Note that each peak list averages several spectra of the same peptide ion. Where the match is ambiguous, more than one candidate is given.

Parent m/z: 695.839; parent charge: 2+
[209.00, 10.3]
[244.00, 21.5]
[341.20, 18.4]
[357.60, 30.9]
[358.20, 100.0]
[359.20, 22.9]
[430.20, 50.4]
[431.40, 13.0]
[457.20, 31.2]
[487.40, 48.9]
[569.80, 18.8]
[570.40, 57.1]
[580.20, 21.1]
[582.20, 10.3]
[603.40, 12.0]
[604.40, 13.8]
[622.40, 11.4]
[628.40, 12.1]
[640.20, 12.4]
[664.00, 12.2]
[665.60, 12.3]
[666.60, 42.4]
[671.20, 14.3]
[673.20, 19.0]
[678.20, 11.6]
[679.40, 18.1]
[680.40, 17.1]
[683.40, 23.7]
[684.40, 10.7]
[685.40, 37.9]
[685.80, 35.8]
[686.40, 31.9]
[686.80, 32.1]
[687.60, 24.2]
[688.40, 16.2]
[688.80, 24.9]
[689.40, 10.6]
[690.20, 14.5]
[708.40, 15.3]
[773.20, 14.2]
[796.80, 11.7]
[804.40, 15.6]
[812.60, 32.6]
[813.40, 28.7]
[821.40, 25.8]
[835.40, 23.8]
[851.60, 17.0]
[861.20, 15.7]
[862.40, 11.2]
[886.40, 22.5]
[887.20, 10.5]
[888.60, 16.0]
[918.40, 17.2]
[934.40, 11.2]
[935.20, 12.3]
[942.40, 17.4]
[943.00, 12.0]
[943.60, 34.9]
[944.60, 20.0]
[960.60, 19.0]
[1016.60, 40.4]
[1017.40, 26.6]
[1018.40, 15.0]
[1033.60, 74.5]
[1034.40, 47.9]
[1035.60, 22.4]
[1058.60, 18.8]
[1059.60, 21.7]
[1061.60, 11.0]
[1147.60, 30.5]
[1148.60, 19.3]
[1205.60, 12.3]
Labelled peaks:
- y3 +NPK, 358.20
- y4 +V, 457.20
- y5 +I, 570.40
- y6 +I, 683.40
- y7 +E, 812.60
- y8 +M, 943.60
- y9 +D, 1058.60
- y10 +M(+15.99), 1205.60
- y10++, 603.40
- b6, 708.40
- b7 +I, 821.40
- b8 +I, 934.40
- b9 +V, 1033.60
- b10 +N, 1147.60
- y3-NH3, 341.20
- b4-H2O, 430.20
- b6-H2O, 690.20
- b7-NH3, 804.40
- y3 isotope, 359.20
- b4-H2O isotope, 431.40
- y6 isotope, 684.40
- y8 isotope, 944.60
- b9 isotope, 1034.40
- b10 isotope, 1148.60
Best hit: NAM(+15.99)DMEIIVNPK - firm, 98%
Calculated monoisotopic mass: 1389.6632 Da | Share of listed intensity explained: 43% | Order not fixed by the main ion series: N1-A2, P11-K12

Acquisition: Sample from Danio rerio. MS/MS fragmentation: CID. The fragment scans are low resolution (about ±0.5 m/z).